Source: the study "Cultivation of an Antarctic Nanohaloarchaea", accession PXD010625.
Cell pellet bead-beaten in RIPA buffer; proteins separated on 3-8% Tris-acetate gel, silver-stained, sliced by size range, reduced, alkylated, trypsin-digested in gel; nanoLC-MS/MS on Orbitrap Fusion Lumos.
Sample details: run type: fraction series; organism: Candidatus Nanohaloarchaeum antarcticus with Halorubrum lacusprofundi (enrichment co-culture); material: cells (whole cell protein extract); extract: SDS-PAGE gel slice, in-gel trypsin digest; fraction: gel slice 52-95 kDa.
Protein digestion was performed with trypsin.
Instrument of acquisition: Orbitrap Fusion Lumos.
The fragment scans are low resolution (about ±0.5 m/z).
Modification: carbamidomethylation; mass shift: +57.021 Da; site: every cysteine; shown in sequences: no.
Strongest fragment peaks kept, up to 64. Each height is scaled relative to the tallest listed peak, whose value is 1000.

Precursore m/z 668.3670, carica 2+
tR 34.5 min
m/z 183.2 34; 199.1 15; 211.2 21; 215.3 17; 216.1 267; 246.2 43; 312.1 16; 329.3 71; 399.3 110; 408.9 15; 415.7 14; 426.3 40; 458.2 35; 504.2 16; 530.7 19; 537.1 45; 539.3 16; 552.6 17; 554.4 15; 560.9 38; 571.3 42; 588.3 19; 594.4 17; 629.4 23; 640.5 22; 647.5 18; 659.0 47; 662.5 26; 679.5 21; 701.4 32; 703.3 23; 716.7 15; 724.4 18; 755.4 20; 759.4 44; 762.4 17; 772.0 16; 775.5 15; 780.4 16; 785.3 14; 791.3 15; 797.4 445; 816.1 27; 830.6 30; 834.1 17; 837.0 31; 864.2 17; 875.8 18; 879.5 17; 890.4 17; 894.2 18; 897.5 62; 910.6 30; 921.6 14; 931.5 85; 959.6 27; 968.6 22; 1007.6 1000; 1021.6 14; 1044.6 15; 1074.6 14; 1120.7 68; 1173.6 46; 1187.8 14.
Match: SQIPIPELPDAR
Confidence: 99%
Modifications: none | Calculated mass: 1334.7194 Da | Bonds covered: 7 of 11 | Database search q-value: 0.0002 | Residues the ladder does not order: S1-Q2, P6-E7, P9-D10, A11-R12
Peaks accounted for: b2 at 216.1; y2 at 246.2; b3 at 329.3; y7++ at 399.3; b4 at 426.3; y4 at 458.2; y10++ at 560.9; y5 at 571.3; y7 at 797.4; y8 at 910.6; y9 at 1007.6; y10 at 1120.7